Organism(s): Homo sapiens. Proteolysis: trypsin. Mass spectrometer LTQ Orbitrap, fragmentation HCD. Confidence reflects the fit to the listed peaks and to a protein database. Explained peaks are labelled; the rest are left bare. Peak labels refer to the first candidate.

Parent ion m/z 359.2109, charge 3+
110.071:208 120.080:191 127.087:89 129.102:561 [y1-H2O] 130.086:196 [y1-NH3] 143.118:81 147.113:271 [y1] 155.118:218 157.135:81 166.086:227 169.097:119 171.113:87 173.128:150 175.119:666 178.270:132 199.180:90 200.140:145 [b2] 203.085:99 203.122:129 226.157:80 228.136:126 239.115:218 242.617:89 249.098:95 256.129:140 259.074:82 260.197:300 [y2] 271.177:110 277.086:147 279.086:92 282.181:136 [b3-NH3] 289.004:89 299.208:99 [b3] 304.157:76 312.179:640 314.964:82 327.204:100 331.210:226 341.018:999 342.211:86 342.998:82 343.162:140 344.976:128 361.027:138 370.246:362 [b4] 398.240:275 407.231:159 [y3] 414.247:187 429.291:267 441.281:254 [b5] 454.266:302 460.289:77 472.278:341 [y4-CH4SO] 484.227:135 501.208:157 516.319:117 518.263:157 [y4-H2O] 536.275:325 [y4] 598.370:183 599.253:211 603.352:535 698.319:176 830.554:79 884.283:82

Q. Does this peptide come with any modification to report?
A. Yes, the peptide is modified: oxidation on M8.

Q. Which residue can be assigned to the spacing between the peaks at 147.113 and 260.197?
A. Observed 113.084, residue mass 113.084, matched to leucine or isoleucine (L/I).

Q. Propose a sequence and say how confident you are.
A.
* AKVAAVEM[+15.9949]LK (0.99)

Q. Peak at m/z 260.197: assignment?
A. The signal at m/z 260.197 is annotated y2: the last 2 residues (LK), charge 1+.

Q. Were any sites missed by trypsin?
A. 1 found, after K2.